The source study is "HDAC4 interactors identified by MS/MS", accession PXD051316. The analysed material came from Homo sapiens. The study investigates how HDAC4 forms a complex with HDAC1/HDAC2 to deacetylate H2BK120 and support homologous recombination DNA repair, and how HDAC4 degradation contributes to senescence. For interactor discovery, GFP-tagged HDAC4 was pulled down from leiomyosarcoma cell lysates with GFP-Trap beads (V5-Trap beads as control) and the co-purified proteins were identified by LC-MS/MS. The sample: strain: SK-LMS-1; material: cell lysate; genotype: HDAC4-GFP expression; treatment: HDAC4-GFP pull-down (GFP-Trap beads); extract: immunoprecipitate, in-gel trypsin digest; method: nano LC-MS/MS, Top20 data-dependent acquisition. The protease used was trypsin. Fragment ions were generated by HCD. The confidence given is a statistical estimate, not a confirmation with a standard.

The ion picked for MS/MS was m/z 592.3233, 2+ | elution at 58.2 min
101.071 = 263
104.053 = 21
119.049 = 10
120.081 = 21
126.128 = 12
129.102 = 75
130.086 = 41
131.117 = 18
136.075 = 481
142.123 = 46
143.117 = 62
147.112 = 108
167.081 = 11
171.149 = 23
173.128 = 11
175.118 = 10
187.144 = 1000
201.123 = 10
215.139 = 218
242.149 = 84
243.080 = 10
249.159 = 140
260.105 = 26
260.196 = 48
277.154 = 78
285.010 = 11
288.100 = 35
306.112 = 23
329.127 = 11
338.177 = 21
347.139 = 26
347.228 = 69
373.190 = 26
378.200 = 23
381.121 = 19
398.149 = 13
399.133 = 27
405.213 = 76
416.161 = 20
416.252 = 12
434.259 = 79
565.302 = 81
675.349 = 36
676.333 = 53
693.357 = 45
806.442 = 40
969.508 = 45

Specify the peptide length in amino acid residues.
Peptide length = 10 residues.

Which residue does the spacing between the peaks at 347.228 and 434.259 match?
With a residue mass of 87.032, serine (S) matches the gap of 87.031.

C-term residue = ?
K, that is, lysine.

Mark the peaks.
{"147.112": "y1", "260.196": "y2", "347.228": "y3", "434.259": "y4", "565.302": "y5", "693.357": "y6", "806.442": "y7", "969.508": "y8", "215.139": "b2", "378.200": "b3", "129.102": "y1-H2O", "130.086": "y1-NH3", "416.252": "y4-H2O", "675.349": "y6-H2O", "676.333": "y6-NH3", "338.177": "y6-H2O++", "187.144": "a2", "173.128": "internal-SL-CO", "201.123": "internal-SL", "242.149": "internal-LQ", "249.159": "internal-LY-CO", "260.105": "internal-QM", "277.154": "internal-LY", "288.100": "internal-MSS-H2O", "306.112": "internal-MSS", "329.127": "internal-QMS-H2O", "347.139": "internal-QMS", "373.190": "internal-LQM", "405.213": "internal-YLQ", "101.071": "Imm-Q", "104.053": "Imm-M", "136.075": "Imm-Y"}

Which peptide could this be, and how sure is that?
TLYLQMSSLK - confident

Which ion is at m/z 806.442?
That's y7 at m/z 806.442, in other words the last 7 residues (LQMSSLK), charge 1+.

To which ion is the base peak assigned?
The ion a2 gives the peak at m/z 187.144; it corresponds to the first 2 residues (TL), charge 1+, minus CO.

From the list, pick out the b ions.
b2 and b3.